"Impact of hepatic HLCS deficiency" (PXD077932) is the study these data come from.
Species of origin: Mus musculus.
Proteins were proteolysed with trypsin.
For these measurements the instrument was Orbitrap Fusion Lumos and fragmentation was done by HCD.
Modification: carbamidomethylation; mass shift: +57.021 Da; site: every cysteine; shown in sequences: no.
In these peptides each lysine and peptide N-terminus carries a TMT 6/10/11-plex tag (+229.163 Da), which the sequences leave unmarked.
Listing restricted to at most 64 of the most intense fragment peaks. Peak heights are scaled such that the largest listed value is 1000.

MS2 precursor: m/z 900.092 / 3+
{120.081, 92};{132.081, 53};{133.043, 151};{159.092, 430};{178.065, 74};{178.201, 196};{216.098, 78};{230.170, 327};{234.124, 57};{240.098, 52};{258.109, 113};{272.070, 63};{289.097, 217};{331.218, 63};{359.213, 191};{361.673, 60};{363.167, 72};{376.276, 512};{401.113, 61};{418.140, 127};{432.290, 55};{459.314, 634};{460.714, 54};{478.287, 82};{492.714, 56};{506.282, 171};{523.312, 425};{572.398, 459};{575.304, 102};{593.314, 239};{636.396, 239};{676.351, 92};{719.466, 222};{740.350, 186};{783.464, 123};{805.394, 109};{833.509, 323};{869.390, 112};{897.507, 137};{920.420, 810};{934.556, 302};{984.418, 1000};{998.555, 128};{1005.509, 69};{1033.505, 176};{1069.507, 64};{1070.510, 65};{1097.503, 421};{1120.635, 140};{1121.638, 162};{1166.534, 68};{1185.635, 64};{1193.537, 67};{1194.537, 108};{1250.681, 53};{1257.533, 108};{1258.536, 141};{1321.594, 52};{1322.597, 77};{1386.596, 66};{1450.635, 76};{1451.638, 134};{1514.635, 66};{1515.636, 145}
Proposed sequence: EFSM(ox)EDICQEWTNFIM(ox)K (very high)
Modifications: oxidation on M4 and oxidation on M16 | Monoisotopic mass: 2697.2530 Da | Intensity explained: 87% | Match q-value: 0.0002 | Protein match: Alpha-tocopherol transfer protein (Ttpa, Q8BWP5) | Location: 249-265 | Protein's organism: Mus musculus | Order not fixed by the main ion series: Q9-E10
Labelled peaks: F immonium at 120.081, C(cam) immonium at 133.043, W immonium at 159.092, TN internal at 216.098, tag ion at 230.170, QE-H2O internal at 240.098, QE internal at 258.109, CQ internal at 289.097, a1 at 331.218, b1 at 359.213, TNF internal at 363.167, y1 at 376.276, CQE internal at 418.140, y2-CH4SO at 459.314, a2 at 478.287, b2 at 506.282, y2 at 523.312, y3-CH4SO at 572.398, b3-H2O at 575.304, b3 at 593.314, y3 at 636.396, b4-CH4SO at 676.351, y4-CH4SO at 719.466, b4 at 740.350, y4 at 783.464, b5-CH4SO at 805.394, y5-CH4SO at 833.509, b5 at 869.390, y5 at 897.507, b6-CH4SO at 920.420, y6-CH4SO at 934.556, b6 at 984.418, y6 at 998.555, b7-CH4SO at 1033.505, a7 at 1069.507, a7 iso1 at 1070.510, b7 at 1097.503, y7-CH4SO at 1120.635, y7-CH4SO iso1 at 1121.638, b8-CH4SO at 1193.537, b8 at 1257.533, b8 iso1 at 1258.536, b9-CH4SO at 1321.594, b9-CH4SO iso1 at 1322.597, b10-CH4SO at 1450.635, b10 at 1514.635